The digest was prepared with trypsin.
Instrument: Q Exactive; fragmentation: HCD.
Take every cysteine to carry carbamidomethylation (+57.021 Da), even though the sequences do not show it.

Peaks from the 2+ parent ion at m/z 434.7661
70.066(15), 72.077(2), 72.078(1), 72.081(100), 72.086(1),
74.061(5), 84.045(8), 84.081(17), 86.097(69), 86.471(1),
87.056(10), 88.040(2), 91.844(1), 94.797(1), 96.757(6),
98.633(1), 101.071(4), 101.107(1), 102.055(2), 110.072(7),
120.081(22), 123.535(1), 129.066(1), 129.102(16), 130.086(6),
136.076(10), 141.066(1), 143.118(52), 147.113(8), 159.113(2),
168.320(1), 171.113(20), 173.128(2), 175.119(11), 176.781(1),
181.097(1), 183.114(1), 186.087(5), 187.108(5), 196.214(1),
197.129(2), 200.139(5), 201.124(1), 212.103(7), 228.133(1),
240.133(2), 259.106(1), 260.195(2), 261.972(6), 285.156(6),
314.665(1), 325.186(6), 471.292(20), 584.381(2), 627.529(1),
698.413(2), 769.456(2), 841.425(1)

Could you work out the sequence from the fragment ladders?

The precursor ion (m/z 434.7661, charge 2+) has a neutral mass of 867.518 Da.

y series | from C-terminus | start H2O + H+ (19.018):
y1 147.113: +128.095 = K
y2 260.195: +113.082 = L/I
y4 471.292: +211.097 = tentatively N + P, order unknown
y5 584.381: +113.089 = L/I
y6 698.413: +114.032 = N
y7 769.456: +71.043 = A
MH+ minus the last y ion: 99.07 = V

The b ions, taken from the N-terminus, build up from a proton (1.007):
b2 171.113: +170.106 = tentatively A + V, or G + L/I, order unknown
b3 285.156: +114.043 = N

Combined: VANL[gap 211.097]LK. These steps give only the mass of each gap. I and L are not distinguished.

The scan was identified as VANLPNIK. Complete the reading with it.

211.097 = PN (calculated 211.096)
Calculated mass 867.518 Da; observed 867.518 Da.

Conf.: 0.99
Peak assignments:
147.113  y1
260.195  y2
471.292  y4
584.381  y5
698.413  y6
769.456  y7
171.113  b2
285.156  b3
129.102  y1-H2O
130.086  y1-NH3
143.118  a2
186.087  int. AN
200.139  int. NL-CO
212.103  int. PN
228.133  int. NL
325.186  int. NLP
70.066  P immonium
72.081  V immonium
84.081  K-NH3 immonium
86.097  L/I immonium
87.056  N immonium
101.107  K immonium